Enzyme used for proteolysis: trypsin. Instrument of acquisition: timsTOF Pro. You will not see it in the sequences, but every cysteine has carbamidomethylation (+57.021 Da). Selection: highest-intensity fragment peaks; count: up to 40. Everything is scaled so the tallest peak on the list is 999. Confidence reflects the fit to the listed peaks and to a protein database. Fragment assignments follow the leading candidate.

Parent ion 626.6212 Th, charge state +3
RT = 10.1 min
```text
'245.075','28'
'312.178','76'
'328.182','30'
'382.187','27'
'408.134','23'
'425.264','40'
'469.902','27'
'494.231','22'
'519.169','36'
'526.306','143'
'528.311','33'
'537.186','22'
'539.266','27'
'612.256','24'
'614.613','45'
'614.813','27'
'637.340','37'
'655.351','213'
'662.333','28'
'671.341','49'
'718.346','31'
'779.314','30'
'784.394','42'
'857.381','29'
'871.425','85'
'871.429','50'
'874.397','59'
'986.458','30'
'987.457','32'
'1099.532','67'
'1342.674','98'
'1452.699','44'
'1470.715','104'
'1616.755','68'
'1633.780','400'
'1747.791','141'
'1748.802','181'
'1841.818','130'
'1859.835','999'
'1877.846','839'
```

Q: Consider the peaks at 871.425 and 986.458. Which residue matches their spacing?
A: The difference is 115.033, which corresponds to aspartate (D), residue mass 115.027.

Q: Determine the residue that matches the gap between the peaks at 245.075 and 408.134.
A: Observed 163.059, residue mass 163.063, matched to tyrosine (Y).

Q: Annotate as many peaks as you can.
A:
| m/z | ion |
|---|---|
| 312.178 | y2 |
| 425.264 | y3 |
| 526.306 | y4 |
| 655.351 | y5 |
| 328.182 | y5++ |
| 784.394 | y6 |
| 871.425 | y7 |
| 986.458 | y8 |
| 1099.532 | y9 |
| 671.341 | y11++ |
| 1470.715 | y12 |
| 1633.780 | y13 |
| 1748.802 | y14 |
| 245.075 | b2 |
| 408.134 | b3 |
| 537.186 | b4 |
| 779.314 | b6 |
| 612.256 | b10++ |
| 637.340 | y5-H2O |
| 662.333 | y11-H2O++ |
| 1452.699 | y12-H2O |
| 1616.755 | y13-NH3 |
| 519.169 | b4-H2O |
| 874.397 | b7-H2O |
| 1877.846 | precursor |
| 987.457 | y8 M+1 |

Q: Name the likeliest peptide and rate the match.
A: EDYENKIDSEETLHR 99%

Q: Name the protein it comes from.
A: Transcription initiation factor TFIID subunit 4 (TAF4, P50105), residues 285 to 299.

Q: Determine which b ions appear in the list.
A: b2, b3, b4, b6 and b10.

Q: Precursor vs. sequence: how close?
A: The error is -1.1 ppm relative to the theoretical m/z of 626.6219.

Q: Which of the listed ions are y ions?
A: y2, y3, y4, y5, y6, y7, y8, y9, y11, y12, y13 and y14.